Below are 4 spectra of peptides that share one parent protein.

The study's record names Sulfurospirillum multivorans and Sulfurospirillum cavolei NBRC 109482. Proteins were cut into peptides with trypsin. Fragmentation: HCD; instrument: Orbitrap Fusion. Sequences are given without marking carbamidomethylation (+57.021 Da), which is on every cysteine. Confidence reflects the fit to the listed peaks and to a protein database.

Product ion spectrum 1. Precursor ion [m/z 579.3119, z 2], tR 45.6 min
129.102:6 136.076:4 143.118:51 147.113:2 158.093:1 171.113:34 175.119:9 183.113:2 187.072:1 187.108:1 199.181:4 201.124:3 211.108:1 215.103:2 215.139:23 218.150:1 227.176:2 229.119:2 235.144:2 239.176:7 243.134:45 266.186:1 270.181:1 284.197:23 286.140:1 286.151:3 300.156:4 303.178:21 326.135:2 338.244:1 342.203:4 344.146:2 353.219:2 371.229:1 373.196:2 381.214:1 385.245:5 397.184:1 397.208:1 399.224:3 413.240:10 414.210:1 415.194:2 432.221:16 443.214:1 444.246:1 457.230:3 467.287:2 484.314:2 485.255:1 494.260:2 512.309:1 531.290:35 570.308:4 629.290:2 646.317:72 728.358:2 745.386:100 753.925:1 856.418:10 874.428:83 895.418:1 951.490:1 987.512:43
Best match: GILEVDVEQR (99%)
Assignments: a2 at 143.118 | y1-17 at 158.093 | b2 at 171.113 | y1 at 175.119 | int VD-28 at 187.108 | int IL-28 at 199.181 | int EV-28 at 201.124 | int EV-18 at 211.108 | int VD at 215.103 | int LE-28 at 215.139 | int IL at 227.176 | int EV at 229.119 | int LE at 243.134 | b3-18 at 266.186 | b3 at 284.197 | y2-17 at 286.151 | y2 at 303.178 | int EVD-18 at 326.135 | int LEV at 342.203 | int EVD at 344.146 | y6^2 at 373.196 | a4 at 385.245 | b4 at 413.240 | y3-18 at 414.210 | y3-17 at 415.194 | y3 at 432.221 | int EVDV at 443.214 | int LEVD at 457.230 | a5 at 484.314 | y8-18^2 at 485.255 | y8^2 at 494.260 | b5 at 512.309 | y4 at 531.290 | precursor-18^2 at 570.308 | y5-17 at 629.290 | y5 at 646.317 | y6-17 at 728.358 | y6 at 745.386 | y7-18 at 856.418 | y7 at 874.428 | y8 at 987.512

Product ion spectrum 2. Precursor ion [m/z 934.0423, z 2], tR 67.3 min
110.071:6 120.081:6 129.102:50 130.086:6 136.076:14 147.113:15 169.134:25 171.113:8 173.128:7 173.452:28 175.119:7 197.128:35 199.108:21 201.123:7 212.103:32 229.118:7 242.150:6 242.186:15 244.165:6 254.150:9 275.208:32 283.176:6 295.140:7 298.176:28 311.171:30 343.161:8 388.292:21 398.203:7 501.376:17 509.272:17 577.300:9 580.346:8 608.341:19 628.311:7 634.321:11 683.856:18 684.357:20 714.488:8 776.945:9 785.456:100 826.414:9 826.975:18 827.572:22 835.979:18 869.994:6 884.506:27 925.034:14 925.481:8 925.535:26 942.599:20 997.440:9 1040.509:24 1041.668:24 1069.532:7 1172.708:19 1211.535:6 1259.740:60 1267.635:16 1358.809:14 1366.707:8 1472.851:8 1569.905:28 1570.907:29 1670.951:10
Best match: VPTPNVSMVDLNVLLKK (99%)
Assignments: y1-18 at 129.102 | y1-17 at 130.086 | y1 at 147.113 | a2 at 169.134 | int PT-28 at 171.113 | b2 at 197.128 | int PT at 199.108 | int DL-28 at 201.123 | int PN at 212.103 | int DL at 229.118 | int LK at 242.186 | y2 at 275.208 | b3 at 298.176 | int PNV at 311.171 | int DLN at 343.161 | y3 at 388.292 | int PNVS at 398.203 | y4 at 501.376 | b5 at 509.272 | a6 at 580.346 | b6 at 608.341 | int PNVSMV at 628.311 | y6 at 714.488 | y14-17^2 at 776.945 | y14^2 at 785.456 | b8 at 826.414 | y15-18^2 at 826.975 | y7 at 827.572 | y15^2 at 835.979 | y16^2 at 884.506 | precursor-18^2 at 925.034 | b9 at 925.481 | precursor-17^2 at 925.535 | y8 at 942.599 | b10 at 1040.509 | y9 at 1041.668 | y10 at 1172.708 | y11 at 1259.740 | b12 at 1267.635 | y12 at 1358.809 | b13 at 1366.707 | y13 at 1472.851 | y14 at 1569.905 | y14+i at 1570.907 | y15 at 1670.951

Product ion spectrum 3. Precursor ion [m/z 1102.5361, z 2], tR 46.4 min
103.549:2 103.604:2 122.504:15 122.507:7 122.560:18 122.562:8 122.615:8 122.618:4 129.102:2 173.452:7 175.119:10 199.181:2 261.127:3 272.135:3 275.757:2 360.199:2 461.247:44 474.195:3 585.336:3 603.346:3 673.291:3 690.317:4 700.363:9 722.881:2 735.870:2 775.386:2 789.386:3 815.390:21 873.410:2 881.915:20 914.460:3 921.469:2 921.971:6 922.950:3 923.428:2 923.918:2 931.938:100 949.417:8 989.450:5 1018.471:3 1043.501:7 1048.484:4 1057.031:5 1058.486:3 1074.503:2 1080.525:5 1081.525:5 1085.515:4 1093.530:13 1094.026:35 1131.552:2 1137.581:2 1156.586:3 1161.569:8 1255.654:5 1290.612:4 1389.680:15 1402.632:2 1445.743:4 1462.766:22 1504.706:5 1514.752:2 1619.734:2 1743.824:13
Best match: IIDSRDDVELVCVNDTANR (99%)
Assignments: y1 at 175.119 | a2 at 199.181 | y2-17 at 272.135 | y3 at 360.199 | y4 at 461.247 | int DSRD at 474.195 | b5 at 585.336 | y6-17 at 673.291 | y6 at 690.317 | b6 at 700.363 | y7 at 789.386 | b7 at 815.390 | b8 at 914.460 | y16-17^2 at 923.428 | y16^2 at 931.938 | y8 at 949.417 | y17^2 at 989.450 | b9 at 1043.501 | y9 at 1048.484 | precursor-18^2 at 1093.530 | precursor-17^2 at 1094.026 | b10 at 1156.586 | y10 at 1161.569 | b11 at 1255.654 | y11 at 1290.612 | y12 at 1389.680 | y13 at 1504.706 | b13 at 1514.752 | y14 at 1619.734 | b15 at 1743.824

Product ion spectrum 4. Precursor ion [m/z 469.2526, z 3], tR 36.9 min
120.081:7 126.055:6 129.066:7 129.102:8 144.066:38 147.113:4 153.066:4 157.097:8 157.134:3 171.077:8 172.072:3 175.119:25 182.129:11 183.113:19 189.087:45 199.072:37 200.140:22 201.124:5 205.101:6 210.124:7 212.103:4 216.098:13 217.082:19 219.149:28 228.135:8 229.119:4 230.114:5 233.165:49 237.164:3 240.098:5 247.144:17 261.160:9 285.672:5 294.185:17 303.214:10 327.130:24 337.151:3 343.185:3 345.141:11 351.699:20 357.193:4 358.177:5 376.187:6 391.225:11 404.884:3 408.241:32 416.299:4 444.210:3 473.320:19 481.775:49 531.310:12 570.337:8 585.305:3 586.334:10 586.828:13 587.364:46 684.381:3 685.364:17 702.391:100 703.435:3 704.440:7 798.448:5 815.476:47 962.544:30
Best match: DTQVFIDNGIKR (99%)
Assignments: F immonium at 120.081 | int NG at 172.072 | y1 at 175.119 | a2 at 189.087 | b2-18 at 199.072 | y3-17^2 at 200.140 | int ID-28 at 201.124 | int TQ-18 at 212.103 | b2 at 217.082 | int VF-28 at 219.149 | int QV at 228.135 | int ID at 229.119 | int TQ at 230.114 | int FI-28 at 233.165 | y4^2 at 237.164 | int VF at 247.144 | int FI at 261.160 | y5-17^2 at 285.672 | y5^2 at 294.185 | y2 at 303.214 | b3-18 at 327.130 | y6-17^2 at 343.185 | b3 at 345.141 | y6^2 at 351.699 | int FID at 376.187 | y7^2 at 408.241 | y3 at 416.299 | b4 at 444.210 | y4 at 473.320 | y8^2 at 481.775 | y9^2 at 531.310 | y5-17 at 570.337 | y10-18^2 at 586.334 | y10-17^2 at 586.828 | y5 at 587.364 | y6-18 at 684.381 | y6-17 at 685.364 | y6 at 702.391 | y7-17 at 798.448 | y7 at 815.476 | y8 at 962.544

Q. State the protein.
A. Glyceraldehyde-3-phosphate dehydrogenase (gapA, A0AA86AL51, Sulfurospirillum multivorans).

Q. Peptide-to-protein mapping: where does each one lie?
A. IIDSRDDVELVCVNDTANR (20-38), DTQVFIDNGIKR (106-117), VPTPNVSMVDLNVLLKK (234-250), GILEVDVEQR (271-280).

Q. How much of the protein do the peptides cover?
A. 17% (58 of 332 residues).